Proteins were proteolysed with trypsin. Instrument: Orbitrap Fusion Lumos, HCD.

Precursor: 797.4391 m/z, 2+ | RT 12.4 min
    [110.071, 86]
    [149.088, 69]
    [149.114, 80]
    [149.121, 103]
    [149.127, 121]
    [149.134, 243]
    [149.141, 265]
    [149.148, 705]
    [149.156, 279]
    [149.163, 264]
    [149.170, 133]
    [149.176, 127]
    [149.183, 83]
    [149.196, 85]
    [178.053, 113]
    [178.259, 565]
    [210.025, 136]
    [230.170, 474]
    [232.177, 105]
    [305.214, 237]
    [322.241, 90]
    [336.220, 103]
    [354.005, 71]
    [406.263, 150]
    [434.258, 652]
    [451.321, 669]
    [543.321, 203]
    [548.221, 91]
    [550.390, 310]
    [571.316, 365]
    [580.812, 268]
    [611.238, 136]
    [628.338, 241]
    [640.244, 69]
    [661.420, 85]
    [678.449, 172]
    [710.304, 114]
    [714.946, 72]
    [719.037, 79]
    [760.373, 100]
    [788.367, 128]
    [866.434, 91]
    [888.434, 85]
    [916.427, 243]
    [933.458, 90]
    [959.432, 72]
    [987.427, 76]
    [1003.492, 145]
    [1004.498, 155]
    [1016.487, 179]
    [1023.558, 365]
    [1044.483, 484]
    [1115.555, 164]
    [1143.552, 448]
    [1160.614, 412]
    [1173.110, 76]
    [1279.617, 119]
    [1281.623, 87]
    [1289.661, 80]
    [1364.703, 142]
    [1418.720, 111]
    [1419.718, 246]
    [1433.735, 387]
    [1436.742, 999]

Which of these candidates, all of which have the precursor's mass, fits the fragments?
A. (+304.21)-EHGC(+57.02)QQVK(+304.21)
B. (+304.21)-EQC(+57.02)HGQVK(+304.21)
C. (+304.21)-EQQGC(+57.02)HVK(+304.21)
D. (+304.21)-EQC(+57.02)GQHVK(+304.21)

A fits best.

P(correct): 0.99
Fragment matches: {"imm(H)": 110.071, "tag ion": 305.214, "a(1)": 406.263, "b(1)": 434.258, "y(1)": 451.321, "a(2)": 543.321, "y(2)": 550.390, "b(2)": 571.316, "y(7)^2": 580.812, "b(3)": 628.338, "y(3)-NH3": 661.420, "y(3)": 678.449, "a(4)": 760.373, "b(4)": 788.367, "a(5)": 888.434, "b(5)": 916.427, "a(6)": 1016.487, "y(6)": 1023.558, "b(6)": 1044.483, "a(7)": 1115.555, "b(7)": 1143.552, "y(7)": 1160.614}